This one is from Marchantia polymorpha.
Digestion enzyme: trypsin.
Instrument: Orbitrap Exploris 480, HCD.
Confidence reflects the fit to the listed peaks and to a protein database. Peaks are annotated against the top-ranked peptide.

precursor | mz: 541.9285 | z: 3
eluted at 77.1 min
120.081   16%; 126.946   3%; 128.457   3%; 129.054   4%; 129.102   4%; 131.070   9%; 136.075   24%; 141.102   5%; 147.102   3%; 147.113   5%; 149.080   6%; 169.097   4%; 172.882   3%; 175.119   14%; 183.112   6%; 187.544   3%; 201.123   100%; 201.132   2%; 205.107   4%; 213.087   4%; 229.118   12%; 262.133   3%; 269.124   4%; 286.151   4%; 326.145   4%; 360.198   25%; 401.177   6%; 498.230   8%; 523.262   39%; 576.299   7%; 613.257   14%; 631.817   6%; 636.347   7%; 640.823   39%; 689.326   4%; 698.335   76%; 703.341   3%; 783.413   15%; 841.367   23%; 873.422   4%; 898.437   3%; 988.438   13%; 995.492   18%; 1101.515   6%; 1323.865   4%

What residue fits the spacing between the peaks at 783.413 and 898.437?
The spacing comes out at 115.024. That corresponds to aspartate (D), residue mass 115.027.

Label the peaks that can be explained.
mz,ion
120.081,imm F
136.075,imm Y
175.119,y1
201.123,a2
213.087,internal PD
229.118,b2
262.133,y4^2
286.151,y2-NH3
360.198,y3
401.177,internal DER
498.230,internal DERP
523.262,y4
576.299,y9^2
631.817,y10-H2O^2
636.347,y5
640.823,y10^2
689.326,y11-H2O^2
698.335,y11^2
783.413,y6
841.367,b7
898.437,y7
988.438,b8
995.492,y8
1101.515,b9

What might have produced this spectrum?
DLDERPDFLYGQR (almost certain, 99%)

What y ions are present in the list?
y1, y3, y4, y5, y6, y7, y8, y9, y10 and y11.

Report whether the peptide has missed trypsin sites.
No, none.

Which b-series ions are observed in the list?
b2, b7, b8 and b9.

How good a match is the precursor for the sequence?
The calculated value is m/z 541.9302, and the resulting error is -3.2 ppm.